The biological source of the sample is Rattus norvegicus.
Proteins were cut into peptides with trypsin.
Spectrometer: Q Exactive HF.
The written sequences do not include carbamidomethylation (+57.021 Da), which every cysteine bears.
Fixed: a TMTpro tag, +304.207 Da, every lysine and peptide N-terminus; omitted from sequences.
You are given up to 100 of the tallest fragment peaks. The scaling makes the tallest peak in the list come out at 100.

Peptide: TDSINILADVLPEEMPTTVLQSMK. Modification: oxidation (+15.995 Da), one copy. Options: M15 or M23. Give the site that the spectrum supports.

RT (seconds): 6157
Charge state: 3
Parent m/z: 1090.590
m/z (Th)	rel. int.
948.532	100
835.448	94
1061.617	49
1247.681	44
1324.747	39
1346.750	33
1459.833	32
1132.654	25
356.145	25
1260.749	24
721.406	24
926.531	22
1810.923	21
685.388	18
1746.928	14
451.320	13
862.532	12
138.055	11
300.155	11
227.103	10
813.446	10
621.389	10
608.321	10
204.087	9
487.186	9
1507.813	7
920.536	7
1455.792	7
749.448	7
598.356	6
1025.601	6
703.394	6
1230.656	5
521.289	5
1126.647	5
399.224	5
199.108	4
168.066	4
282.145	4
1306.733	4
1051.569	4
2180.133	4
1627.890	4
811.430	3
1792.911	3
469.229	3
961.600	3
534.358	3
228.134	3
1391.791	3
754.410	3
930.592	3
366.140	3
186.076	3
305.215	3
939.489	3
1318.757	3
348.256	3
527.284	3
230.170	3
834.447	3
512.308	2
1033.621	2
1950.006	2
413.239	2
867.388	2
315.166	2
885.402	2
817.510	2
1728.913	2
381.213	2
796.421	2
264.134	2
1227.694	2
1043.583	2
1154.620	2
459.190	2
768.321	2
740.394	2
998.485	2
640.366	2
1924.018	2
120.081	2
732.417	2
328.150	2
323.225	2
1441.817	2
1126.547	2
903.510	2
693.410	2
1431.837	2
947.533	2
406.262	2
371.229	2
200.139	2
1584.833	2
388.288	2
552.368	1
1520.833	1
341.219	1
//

Take y3 at 685.388, y5 at 926.531 and y9 at 1324.747: this evidence fits M23 and not M15. M23 bears the modification, and the peptide is TDSINILADVLPEEMPTTVLQSM[Oxidation]K.

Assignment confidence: high, 99%
Peak identities: internal PT = 199.108; internal IN-CO = 200.139; internal PE = 227.103; internal IN = 228.134; internal LAD = 300.155; intact tag = 305.215; internal SIN = 315.166; internal INI = 341.219; internal PEE = 356.145; internal LADV = 399.224; b1 = 406.262; internal ILAD = 413.239; y1 = 451.320; internal EMPT = 459.190; internal LPEE = 469.229; internal PEEM = 487.186; internal PTTVL = 512.308; b2 = 521.289; y2-CH4SO = 534.358; y2 = 598.356; b3 = 608.321; y3-CH4SO = 621.389; internal PTTVLQ = 640.366; y3 = 685.388; a4 = 693.410; b4-H2O = 703.394; b4 = 721.406; y4-CH4SO = 749.448; y4-NH3 = 796.421; y4 = 813.446; b5 = 835.448; y5-CH4SO = 862.532; a6 = 920.536; y5 = 926.531; b6 = 948.532; y6-CH4SO = 961.600; y6 = 1025.601; a7 = 1033.621; b7 = 1061.617; y7 = 1126.647; b8 = 1132.654; y8 = 1227.694; b9-NH3 = 1230.656; b9 = 1247.681; y9-CH4SO = 1260.749; y9-H2O = 1306.733; a10 = 1318.757; y9 = 1324.747; b10 = 1346.750; y10-CH4SO = 1391.791; a11 = 1431.837; b11-H2O = 1441.817; y10 = 1455.792; b11 = 1459.833; y11-CH4SO = 1520.833; y11 = 1584.833; y13-CH4SO = 1746.928; y13-H2O = 1792.911; y13 = 1810.923; y14 = 1924.018